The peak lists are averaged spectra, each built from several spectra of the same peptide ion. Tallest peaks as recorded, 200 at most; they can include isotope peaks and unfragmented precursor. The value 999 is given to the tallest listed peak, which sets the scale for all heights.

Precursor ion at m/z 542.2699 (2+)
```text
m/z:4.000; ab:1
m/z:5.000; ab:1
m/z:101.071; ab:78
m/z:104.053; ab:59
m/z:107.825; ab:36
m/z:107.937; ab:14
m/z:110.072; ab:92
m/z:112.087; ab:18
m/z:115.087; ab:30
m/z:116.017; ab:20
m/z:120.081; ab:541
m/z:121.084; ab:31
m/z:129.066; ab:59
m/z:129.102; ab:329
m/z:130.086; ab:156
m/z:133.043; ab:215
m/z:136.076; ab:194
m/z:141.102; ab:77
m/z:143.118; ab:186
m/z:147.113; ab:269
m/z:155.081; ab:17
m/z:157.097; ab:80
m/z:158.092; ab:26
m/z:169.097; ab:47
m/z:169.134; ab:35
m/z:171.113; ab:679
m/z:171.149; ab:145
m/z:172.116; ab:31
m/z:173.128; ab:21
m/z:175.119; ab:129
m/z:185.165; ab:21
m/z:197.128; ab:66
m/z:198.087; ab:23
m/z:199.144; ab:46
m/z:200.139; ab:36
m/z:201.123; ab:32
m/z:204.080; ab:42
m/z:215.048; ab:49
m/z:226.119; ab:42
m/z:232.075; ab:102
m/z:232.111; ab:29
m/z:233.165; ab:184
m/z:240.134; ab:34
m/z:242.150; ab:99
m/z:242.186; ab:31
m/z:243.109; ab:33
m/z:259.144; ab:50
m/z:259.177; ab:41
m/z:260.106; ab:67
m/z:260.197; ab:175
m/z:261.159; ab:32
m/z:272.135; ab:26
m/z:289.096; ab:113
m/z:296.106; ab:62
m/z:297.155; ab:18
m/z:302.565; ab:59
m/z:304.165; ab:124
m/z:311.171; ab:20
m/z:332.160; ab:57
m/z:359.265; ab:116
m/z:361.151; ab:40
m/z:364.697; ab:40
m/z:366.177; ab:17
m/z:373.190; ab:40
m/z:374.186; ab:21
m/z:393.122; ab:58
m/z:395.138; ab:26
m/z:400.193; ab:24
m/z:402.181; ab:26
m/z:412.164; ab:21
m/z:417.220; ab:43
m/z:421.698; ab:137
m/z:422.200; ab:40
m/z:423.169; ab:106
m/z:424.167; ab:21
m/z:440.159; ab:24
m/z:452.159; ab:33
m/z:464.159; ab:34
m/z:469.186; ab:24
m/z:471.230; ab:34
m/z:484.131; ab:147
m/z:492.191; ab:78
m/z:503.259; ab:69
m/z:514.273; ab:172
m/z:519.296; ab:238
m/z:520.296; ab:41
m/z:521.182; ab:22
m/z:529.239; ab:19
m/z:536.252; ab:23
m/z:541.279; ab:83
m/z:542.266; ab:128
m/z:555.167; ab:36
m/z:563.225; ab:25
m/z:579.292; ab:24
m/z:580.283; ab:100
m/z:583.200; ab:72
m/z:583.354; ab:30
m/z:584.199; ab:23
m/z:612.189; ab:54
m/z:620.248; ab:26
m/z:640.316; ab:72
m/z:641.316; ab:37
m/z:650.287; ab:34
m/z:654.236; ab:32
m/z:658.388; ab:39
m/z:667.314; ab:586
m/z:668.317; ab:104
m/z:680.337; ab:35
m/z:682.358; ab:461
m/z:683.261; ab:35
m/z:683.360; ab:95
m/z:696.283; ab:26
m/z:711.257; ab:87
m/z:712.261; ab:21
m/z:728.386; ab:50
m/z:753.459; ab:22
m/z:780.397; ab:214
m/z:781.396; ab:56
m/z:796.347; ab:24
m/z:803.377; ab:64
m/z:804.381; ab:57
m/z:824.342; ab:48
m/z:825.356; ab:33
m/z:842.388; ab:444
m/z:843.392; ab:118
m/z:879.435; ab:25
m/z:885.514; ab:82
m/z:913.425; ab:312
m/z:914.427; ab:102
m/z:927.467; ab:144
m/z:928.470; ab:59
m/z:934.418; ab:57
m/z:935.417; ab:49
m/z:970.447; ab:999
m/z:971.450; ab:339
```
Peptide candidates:
1. LGAC[Carbamidomethyl]YC[Carbamidomethyl]VLK [99%]
Monoisotopic mass: 1082.5253 Da | Explained intensity: 56% | Order taken from the database: none
Fragment matches:
101.071  internal-GA-CO
129.066  internal-GA
129.102  y1-H2O
130.086  y1-NH3
133.043  immonium C(cam)
136.076  immonium Y
143.118  a2
147.113  y1
171.113  b2
172.116  b2 isotope
204.080  internal-AC[Carbamidomethyl]-CO
232.075  internal-AC[Carbamidomethyl]
232.111  internal-C[Carbamidomethyl]V-CO
242.150  b3
242.186  y2-H2O
260.106  internal-C[Carbamidomethyl]V
260.197  y2
289.096  internal-GAC[Carbamidomethyl]
359.265  y3
373.190  internal-C[Carbamidomethyl]VL
374.186  a4
395.138  internal-AC[Carbamidomethyl]Y
402.181  b4
421.698  y6^2
422.200  y6^2 isotope
423.169  internal-YC[Carbamidomethyl]V
424.167  internal-YC[Carbamidomethyl]V isotope
452.159  internal-GAC[Carbamidomethyl]Y
484.131  internal-C[Carbamidomethyl]YC[Carbamidomethyl]
519.296  y4
520.296  y4 isotope
536.252  internal-YC[Carbamidomethyl]VL
542.266  parent^2
555.167  internal-AC[Carbamidomethyl]YC[Carbamidomethyl]
583.200  internal-C[Carbamidomethyl]YC[Carbamidomethyl]V
584.199  internal-C[Carbamidomethyl]YC[Carbamidomethyl]V isotope
682.358  y5
683.360  y5 isotope
796.347  a7
824.342  b7
825.356  y6-NH3
842.388  y6
843.392  y6 isotope
913.425  y7
914.427  y7 isotope
970.447  y8
971.450  y8 isotope

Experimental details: The sample was taken from Escherichia coli. The fragments were produced by HCD.